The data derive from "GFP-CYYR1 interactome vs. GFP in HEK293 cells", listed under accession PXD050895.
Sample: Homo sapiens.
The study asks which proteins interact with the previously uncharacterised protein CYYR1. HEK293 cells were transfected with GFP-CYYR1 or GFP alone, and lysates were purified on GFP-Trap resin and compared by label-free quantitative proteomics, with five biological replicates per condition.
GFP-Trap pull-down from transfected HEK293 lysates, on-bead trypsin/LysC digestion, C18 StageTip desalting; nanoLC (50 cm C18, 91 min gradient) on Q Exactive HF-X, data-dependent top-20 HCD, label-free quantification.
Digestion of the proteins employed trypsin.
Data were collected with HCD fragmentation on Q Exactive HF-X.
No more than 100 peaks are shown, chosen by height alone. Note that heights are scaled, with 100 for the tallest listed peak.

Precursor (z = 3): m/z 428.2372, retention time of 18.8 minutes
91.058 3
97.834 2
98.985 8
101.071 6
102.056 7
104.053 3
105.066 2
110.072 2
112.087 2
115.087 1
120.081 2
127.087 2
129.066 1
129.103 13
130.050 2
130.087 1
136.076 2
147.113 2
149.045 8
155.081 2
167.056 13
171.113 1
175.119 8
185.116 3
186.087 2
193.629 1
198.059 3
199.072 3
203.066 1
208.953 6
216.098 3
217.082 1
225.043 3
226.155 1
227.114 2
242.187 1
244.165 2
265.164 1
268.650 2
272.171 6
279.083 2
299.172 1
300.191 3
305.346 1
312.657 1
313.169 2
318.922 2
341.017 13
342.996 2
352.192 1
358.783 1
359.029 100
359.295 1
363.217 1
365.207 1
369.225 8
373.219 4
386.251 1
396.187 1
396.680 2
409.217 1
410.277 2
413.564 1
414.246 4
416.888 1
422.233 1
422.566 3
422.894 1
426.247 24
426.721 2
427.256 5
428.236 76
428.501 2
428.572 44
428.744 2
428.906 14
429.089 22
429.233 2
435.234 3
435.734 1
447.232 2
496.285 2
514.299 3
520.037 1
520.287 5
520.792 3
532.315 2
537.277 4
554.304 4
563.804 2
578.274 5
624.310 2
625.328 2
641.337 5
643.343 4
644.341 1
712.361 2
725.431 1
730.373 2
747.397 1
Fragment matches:
  175.12 y1 +R
  373.22 y3 +PT
  265.16 y4^2+ +R
  435.23 y7^2+ +PNE
  520.29 y9^2+ +GI
  414.25 b4
  641.34 y5-NH3
  227.11 b2-NH3
  447.23 b8-NH3^2+
  386.25 a4
  422.23 precursor-H2O^3+
  422.57 precursor-NH3^3+
  428.24 precursor^3+
  102.06 imm. E
  112.09 imm. R-NH3
  428.57 precursor^3+ M+1
  428.91 precursor^3+ M+2
  435.73 y7^2+ M+1
  520.79 y9^2+ M+1
Ranking:
#1 SRGIPNERPTR	90%
Modifications: none
Chemical formula: C52H91N21O17
Monoisotopic mass: 1281.6902 Da
Share of listed intensity explained: 34%
From protein: Enhancer of mRNA-decapping protein 3 (EDC3, Q96F86)
Taxon: Homo sapiens
Precursor neutral mass: 1281.690 Da
Order not shown by the fragments: S1-R2, G3-I4, P5-E7, P9-T10
Likely co-fragmented peptide: KLGQSESQGPPR (3+, m/z 428.56): b2 242.19, y2 272.17, y3 369.23, y4 426.25, b5 514.30, y5 554.30, b6 643.34, b7 730.37